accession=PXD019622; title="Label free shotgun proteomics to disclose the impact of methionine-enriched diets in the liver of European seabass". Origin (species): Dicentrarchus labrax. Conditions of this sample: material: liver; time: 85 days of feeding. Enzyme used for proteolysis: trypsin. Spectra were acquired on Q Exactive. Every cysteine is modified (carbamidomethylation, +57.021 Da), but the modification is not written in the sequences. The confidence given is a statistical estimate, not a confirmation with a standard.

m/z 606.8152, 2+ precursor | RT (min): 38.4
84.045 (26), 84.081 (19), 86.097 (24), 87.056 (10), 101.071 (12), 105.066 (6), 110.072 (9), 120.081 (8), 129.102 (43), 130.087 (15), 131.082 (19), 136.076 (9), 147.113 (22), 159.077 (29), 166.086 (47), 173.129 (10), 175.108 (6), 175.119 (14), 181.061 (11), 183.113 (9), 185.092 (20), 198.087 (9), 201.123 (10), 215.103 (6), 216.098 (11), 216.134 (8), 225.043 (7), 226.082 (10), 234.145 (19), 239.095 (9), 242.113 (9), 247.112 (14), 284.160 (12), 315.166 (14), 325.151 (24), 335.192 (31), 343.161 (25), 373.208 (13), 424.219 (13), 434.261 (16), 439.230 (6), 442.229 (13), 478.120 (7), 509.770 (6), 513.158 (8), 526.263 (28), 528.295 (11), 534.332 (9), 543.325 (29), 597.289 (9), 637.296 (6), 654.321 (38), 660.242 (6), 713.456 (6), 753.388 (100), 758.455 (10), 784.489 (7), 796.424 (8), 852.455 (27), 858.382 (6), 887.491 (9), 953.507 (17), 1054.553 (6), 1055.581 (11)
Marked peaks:
- y1, 175.119
- y3, 439.230
- y4, 526.263
- y5, 654.321
- y6, 753.388
- y7, 852.455
- y8, 953.507
- y9, 1054.553
- b2, 159.077
- y5-NH3, 637.296
- b3-H2O, 242.113
- b4-H2O, 343.161
- b5-H2O, 442.229
- a2, 131.082
- int(VQS), 315.166
- int(ATTV), 373.208
- imm. Q-NH3, 84.045
- imm. Q, 101.071
- imm. Y, 136.076
Peptide: SATTVVQSYTR
How sure: 99%
Also possible: none close
Theoretical neutral mass: 1211.6146 Da | Error: +1.0 ppm | Cleavages seen: 8 of 10 | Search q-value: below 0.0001 | From protein: Unconventional myosin-Ib (myo1b, A0A8C4HEV1) | Location: 749-759 | Observed mass: 1211.616 Da | Stretches of unproven order: S1-A2, Y9-T10
Looks chimeric with: VM[+15.9949]LGETNPAESKPGTIR (3+), giving b2 247.112, y5 543.325, y7 758.455, y8 887.491, y10 1055.581